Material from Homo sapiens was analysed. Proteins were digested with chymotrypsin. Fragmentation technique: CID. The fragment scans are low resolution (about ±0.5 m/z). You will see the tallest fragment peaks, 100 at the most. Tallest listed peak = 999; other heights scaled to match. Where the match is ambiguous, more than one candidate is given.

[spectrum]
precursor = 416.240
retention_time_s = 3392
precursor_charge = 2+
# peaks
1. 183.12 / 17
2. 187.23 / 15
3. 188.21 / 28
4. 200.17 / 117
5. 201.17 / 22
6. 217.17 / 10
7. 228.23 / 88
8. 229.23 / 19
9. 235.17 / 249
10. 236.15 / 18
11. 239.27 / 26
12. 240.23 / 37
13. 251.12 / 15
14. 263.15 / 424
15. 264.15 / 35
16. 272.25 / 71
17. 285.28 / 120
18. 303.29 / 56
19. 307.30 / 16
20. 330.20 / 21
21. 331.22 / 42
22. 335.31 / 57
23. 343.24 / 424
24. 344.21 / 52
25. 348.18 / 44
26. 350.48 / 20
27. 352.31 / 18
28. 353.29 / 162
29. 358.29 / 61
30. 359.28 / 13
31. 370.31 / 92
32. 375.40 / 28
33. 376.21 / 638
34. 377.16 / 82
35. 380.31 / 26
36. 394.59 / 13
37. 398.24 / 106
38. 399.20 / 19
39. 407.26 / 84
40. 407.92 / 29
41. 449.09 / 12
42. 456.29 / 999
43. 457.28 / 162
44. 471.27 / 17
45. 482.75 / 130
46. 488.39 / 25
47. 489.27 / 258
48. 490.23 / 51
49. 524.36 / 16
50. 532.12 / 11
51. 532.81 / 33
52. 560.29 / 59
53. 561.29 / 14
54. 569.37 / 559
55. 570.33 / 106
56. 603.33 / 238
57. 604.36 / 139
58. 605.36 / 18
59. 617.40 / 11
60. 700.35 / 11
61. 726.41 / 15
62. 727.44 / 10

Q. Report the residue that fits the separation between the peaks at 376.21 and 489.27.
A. Here the gap is 113.06, a match for leucine or isoleucine (L/I) with its residue mass of 113.08.

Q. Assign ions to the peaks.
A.
272.25 y2 +PR
343.24 y3 +A
456.29 y4 +L
569.37 y5 +I
285.28 y5^2
263.15 b2 +DF
376.21 b3 +I
489.27 b4 +L
560.29 b5 +A
358.29 b3-18
235.17 a2
348.18 a3
407.26 precursor-18^2
359.28 b3-18+i
377.16 b3+i
457.28 y4+i
490.23 b4+i
561.29 b5+i
570.33 y5+i

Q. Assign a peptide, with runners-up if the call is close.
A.
1. DFILAPR (0.99)

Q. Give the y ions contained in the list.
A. y2, y3, y4 and y5.

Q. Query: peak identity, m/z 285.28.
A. The peak at m/z 285.28 belongs to y5^2, i.e. the last 5 residues (ILAPR), charge 2+.

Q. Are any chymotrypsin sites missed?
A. Yes, 2: after F2 and L4.

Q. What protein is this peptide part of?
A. Aquaporin-1 (AQP1, P29972), residues 228 to 234.